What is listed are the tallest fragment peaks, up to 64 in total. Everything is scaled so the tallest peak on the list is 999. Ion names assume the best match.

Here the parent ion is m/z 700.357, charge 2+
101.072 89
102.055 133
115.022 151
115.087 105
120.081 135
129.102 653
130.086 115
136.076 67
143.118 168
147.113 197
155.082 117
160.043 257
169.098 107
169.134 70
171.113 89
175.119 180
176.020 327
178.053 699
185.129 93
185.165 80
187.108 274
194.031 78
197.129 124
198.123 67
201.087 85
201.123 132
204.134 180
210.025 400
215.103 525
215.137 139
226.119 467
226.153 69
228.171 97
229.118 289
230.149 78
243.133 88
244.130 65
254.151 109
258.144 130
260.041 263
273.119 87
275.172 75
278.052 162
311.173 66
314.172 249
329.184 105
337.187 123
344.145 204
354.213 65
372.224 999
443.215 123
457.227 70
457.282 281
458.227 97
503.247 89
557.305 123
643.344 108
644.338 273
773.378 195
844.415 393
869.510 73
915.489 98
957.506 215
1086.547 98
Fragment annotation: Imm-Q (101.07); Imm-E (102.06); y1-H2O (129.10); y1-NH3 (130.09); y1 (147.11); a2 (187.11); b2 (215.10); y2-NH3 (258.14); internal-SGQ (273.12); y2 (275.17); b3 (314.17); internal-DVE (344.15); y3-H2O (354.21); y3 (372.22); b4 (443.22); internal-DVEL (457.23); y5 (557.31); y6 (644.34); y7 (773.38); y8 (844.42); y9 (957.51); y10 (1086.55)
Best match: VDVELAESGQPQK 99%
Matched intensity: 45% | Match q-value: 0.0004 | Stretches of unproven order: V1-D2, G9-Q10

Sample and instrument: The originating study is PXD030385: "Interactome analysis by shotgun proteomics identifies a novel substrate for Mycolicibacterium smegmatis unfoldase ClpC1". The sample material stems from Mycolicibacterium smegmatis MC2 155. Experimental condition: strain: MC2155; treatment: anti-FLAG co-immunoprecipitation. The proteins were cleaved with trypsin. Spectra were acquired on Q Exactive.